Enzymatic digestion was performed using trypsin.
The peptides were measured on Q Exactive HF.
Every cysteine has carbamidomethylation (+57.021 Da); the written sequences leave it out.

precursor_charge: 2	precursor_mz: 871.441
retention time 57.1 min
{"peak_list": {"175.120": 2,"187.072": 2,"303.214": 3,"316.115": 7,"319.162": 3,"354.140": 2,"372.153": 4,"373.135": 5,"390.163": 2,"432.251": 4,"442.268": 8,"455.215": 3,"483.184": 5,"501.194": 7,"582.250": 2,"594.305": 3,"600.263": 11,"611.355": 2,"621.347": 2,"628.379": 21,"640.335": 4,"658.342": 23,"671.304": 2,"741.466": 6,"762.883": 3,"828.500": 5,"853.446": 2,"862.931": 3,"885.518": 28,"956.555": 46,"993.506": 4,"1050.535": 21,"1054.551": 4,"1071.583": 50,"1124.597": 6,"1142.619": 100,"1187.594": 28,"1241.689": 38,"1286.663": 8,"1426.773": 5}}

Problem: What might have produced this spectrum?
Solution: (ac)-SGEGQVADAGSLPVEKR - 0.99

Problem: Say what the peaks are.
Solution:
m/z 1142.619: y11
m/z 1071.583: y10
m/z 956.555: y9
m/z 1241.689: y12
m/z 885.518: y8
m/z 628.379: y5
m/z 600.263: b6
m/z 501.194: b5
m/z 316.115: b3
m/z 741.466: y6
m/z 828.500: y7
m/z 1426.773: y14
m/z 483.184: b5-H2O
m/z 373.135: b4
m/z 1054.551: y10-NH3
m/z 372.153: int(GEGQ)
m/z 862.931: parent-NH3++
m/z 303.214: y2
m/z 187.072: b2
m/z 611.355: y5-NH3
m/z 582.250: b6-H2O
m/z 671.304: b7
m/z 621.347: y12++
m/z 175.120: y1

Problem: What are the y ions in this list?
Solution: y1, y2, y5, y6, y7, y8, y9, y10, y11, y12 and y14.